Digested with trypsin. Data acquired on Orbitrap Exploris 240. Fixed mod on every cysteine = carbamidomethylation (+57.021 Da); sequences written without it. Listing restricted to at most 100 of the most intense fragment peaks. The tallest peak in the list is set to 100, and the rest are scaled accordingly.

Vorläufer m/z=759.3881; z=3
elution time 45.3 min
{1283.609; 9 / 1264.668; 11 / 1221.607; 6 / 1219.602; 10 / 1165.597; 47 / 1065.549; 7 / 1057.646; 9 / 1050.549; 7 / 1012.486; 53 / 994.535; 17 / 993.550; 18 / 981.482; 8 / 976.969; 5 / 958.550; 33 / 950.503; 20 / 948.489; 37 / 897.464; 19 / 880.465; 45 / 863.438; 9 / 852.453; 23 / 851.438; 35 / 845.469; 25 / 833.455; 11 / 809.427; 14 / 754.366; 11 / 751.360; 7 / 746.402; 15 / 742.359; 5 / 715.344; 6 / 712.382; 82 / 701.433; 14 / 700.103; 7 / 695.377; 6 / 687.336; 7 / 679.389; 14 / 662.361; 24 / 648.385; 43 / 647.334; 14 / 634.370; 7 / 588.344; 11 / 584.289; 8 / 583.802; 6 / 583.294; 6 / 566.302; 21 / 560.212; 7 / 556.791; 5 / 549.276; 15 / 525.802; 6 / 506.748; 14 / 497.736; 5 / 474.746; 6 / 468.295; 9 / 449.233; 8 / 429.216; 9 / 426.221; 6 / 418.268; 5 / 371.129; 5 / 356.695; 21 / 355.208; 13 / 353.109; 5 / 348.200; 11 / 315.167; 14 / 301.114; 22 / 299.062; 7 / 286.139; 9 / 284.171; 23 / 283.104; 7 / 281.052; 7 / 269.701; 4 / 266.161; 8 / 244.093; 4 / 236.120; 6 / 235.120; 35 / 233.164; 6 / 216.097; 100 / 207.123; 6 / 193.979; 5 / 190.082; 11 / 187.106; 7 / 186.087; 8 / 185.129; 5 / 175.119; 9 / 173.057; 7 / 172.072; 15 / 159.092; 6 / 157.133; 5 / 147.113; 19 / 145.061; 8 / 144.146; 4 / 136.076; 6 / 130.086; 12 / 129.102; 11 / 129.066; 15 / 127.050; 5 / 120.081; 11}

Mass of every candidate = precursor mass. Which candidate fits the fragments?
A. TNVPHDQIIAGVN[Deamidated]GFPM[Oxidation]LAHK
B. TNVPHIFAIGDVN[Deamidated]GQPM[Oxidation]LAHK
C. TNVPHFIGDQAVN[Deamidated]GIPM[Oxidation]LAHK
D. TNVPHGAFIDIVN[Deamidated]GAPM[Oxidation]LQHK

Best fit: B
Totals of matched b and y ions: 10 for A, 21 for B, 11 for C and 14 for D.

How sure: probable, 90%
Could also be: TNVPHIFAIGDVN[Deamidated]GQP[Oxidation]MLAHK (unlikely, 10%)
Peak assignments, assuming the first: 120.08 = imm F, 129.10 = y1-H2O, 130.09 = y1-NH3, 145.06 = internal GD-CO, 147.11 = y1, 157.13 = internal AI-CO, 173.06 = internal GD, 185.13 = internal AI, 186.09 = internal GQ, 207.12 = internal PH-CO, 216.10 = b2, 235.12 = internal PH, 266.16 = y2-H2O, 284.17 = y2, 286.14 = internal IGD, 301.11 = internal N[Deamidated]GQ, 315.17 = b3, 348.20 = internal PHI, 355.21 = y3, 356.70 = y6²⁺, 429.22 = internal PM[Oxidation]LA, 449.23 = y8²⁺, 468.30 = y4, 474.75 = y9-CH4SO²⁺, 506.75 = y9²⁺, 549.28 = b5, 583.29 = b11²⁺, 634.37 = a6, 648.39 = y6-CH4SO, 662.36 = b6, 679.39 = internal PHIFAI, 712.38 = y6, 809.43 = b7, 863.44 = b8-NH3, 880.47 = b8, 897.46 = y8, 948.49 = y9-CH4SO, 993.55 = b9, 1012.49 = y9, 1165.60 = b11, 1219.60 = y12-CH4SO, 1264.67 = b12, 1283.61 = y12